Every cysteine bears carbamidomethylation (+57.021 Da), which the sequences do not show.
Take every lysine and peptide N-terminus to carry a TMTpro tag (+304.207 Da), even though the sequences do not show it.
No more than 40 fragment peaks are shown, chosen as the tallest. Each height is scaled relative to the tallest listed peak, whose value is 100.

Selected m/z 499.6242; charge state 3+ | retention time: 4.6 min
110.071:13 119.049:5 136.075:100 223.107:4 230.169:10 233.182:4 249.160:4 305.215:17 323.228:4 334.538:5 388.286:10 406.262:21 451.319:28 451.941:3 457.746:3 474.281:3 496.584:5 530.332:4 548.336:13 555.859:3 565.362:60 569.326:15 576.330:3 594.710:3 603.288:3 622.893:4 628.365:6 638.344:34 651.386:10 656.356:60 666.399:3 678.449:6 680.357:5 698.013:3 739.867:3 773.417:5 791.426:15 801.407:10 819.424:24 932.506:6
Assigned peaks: 136.08 -> imm Y | 305.22 -> whole tag | 406.26 -> b1 | 451.32 -> y1 | 548.34 -> y2-NH3 | 565.36 -> y2 | 569.33 -> b2 | 628.37 -> a3 | 638.34 -> b3-H2O | 656.36 -> b3 | 678.45 -> y3 | 791.43 -> a4 | 801.41 -> b4-H2O | 819.42 -> b4 | 932.51 -> b5
Best hit: TYSYLNK (firm, 99%)
Modifications: only the fixed ones; Elemental formula: C57[13C]14H111N11[15N]4O19; Monoisotopic mass: 1495.8532 Da; Precursor error: -1.6 ppm; Bond coverage: 6 of 6; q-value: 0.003; From protein: NPC intracellular cholesterol transporter 2 (NPC2, P61916); Precursor neutral mass: 1495.851 Da

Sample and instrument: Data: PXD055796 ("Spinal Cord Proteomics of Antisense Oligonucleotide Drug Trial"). Organism: Homo sapiens. Conditions of this sample: run type: fraction series; material: spinal cord tissue; extract: high-pH reversed-phase peptide fraction; fraction: 23. Protease: trypsin. MS/MS on Orbitrap Astral, fragmentation by HCD.